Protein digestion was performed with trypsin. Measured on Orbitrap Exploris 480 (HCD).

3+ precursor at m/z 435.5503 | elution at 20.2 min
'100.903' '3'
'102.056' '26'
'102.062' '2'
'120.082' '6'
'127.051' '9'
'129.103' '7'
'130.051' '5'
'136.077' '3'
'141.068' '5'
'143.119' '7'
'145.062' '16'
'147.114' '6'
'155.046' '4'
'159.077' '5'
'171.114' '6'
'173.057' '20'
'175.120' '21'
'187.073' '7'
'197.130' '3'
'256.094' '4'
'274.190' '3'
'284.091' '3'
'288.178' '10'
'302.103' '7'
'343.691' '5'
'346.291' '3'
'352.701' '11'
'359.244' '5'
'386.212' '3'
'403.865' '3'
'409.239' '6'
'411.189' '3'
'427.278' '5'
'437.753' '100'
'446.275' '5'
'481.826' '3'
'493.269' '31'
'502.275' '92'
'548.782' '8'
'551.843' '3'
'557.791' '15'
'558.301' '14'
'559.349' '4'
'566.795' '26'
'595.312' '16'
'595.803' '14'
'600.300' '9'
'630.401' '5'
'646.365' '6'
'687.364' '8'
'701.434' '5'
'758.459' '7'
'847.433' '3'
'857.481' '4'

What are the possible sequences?
DGEEGLEMIRR (99%)

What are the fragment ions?
175.12 → y(1) +R
288.18 → y(4)(2+) +MIR
352.70 → y(5)(2+) +E
409.24 → y(6)(2+) +L
437.75 → y(7)(2+) +G
502.28 → y(8)(2+) +E
566.80 → y(9)(2+) +E
595.31 → y(10)(2+) +G
173.06 → b(2) +DG
302.10 → b(3) +E
427.28 → y(3)-17
687.36 → y(5)-17
343.69 → y(5)-18(2+)
857.48 → y(7)-17
493.27 → y(8)-18(2+)
557.79 → y(9)-18(2+)
155.05 → b(2)-18
284.09 → b(3)-18
145.06 → a(2)
159.08 → internal-GE-28
187.07 → internal-GE
102.06 → imm E
Probably mixed in: LGAAIASLR [z=2] - b(2) 171.11, y(4) 446.28, y(6) 630.40, y(7) 701.43, y(8) 758.46